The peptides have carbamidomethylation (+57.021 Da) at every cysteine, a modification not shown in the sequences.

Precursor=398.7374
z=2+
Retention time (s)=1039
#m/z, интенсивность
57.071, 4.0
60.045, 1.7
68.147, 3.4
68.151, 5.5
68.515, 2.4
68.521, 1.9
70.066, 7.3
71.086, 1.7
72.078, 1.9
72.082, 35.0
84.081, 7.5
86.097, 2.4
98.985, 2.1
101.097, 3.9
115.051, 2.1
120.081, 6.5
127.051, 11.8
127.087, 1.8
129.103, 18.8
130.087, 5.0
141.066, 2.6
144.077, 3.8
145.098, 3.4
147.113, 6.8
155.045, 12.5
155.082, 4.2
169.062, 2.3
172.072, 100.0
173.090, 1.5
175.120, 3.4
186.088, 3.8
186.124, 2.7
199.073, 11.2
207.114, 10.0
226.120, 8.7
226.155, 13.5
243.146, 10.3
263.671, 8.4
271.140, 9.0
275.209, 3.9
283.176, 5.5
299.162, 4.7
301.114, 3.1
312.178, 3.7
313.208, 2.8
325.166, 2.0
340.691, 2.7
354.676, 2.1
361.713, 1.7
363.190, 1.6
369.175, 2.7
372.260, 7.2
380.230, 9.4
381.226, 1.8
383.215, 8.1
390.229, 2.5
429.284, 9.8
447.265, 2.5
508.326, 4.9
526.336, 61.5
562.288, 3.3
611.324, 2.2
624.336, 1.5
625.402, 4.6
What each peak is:
  172.072 b2
  526.336 y5
  72.082 imm. V
  129.103 y1-H2O
  226.155 int PK
  155.045 b2-NH3
  243.146 a3
  429.284 y4
  380.230 int PGPK
  271.140 b3
  263.671 y5^2
  84.081 imm. K-NH3
  70.066 imm. P
  372.260 y3
  147.113 y1
  283.176 int GPK
  130.087 y1-NH3
  625.402 y6
  155.082 int PG
  275.209 y2
  144.077 a2
  313.208 y6^2
  390.229 precursor-NH3^2
  127.087 int PG-CO
  361.713 y7-NH3^2
Putative peptide: GNVPGPKK
Confidence: very strong
Alternative assignments: none
Mods: none | Calculated mass: 795.4603 Da | Explained intensity: 70% | Cleavages seen: 6 of 7 | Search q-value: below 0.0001 | Protein: Large ribosomal subunit protein uL3 (rplC, P60448) | Residues: 199-206 | Taxon: Staphylococcus aureus | Measured neutral mass: 795.460 Da

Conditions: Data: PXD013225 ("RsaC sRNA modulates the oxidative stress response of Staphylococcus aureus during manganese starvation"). Sample source (organism): Staphylococcus aureus. Recorded for this sample: material: cytoplasmic proteins; method: label-free nanoLC-MS/MS. Cleavage enzyme: trypsin.